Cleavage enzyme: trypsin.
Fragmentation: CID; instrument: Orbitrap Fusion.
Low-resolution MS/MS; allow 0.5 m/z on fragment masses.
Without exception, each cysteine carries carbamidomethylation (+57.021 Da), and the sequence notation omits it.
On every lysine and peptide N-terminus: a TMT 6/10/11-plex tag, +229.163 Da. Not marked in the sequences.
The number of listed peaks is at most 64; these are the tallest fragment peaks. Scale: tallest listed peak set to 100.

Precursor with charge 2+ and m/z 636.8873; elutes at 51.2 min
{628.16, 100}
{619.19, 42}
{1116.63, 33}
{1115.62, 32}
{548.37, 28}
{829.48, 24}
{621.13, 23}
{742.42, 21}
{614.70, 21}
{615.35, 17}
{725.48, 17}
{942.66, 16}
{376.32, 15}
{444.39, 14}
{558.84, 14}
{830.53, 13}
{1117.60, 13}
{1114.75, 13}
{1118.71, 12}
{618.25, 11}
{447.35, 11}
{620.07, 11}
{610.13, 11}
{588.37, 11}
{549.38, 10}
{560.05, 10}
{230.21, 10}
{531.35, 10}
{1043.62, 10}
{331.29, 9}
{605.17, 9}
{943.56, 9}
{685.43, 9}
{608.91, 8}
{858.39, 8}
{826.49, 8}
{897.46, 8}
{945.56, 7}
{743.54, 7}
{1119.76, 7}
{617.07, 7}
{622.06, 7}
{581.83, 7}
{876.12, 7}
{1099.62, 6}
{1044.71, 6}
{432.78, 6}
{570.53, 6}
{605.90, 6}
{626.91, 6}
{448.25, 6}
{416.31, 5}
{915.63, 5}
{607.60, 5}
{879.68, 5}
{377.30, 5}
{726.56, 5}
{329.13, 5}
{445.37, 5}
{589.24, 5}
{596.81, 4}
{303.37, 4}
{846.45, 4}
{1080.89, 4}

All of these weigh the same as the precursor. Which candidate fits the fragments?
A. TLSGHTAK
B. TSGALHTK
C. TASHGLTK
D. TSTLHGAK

A
The matched b and y ions number 14 for A, 5 for B, 4 for C and 7 for D.

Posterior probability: 0.99
Labelled peaks:
303.37 → a1+
331.29 → b1+
376.32 → y1+
377.30 → y1+ iso1
416.31 → a2+
444.39 → b2+
445.37 → b2+ iso1
447.35 → y2+
531.35 → b3+
548.37 → y3+
549.38 → y3+ iso1
570.53 → b4-H2O+
588.37 → b4+
589.24 → b4+ iso1
628.16 → prec-H2O++
685.43 → y4+
725.48 → b5+
726.56 → b5+ iso1
742.42 → y5+
743.54 → y5+ iso1
826.49 → b6+
829.48 → y6+
830.53 → y6+ iso1
897.46 → b7+
942.66 → y7+
943.56 → y7+ iso1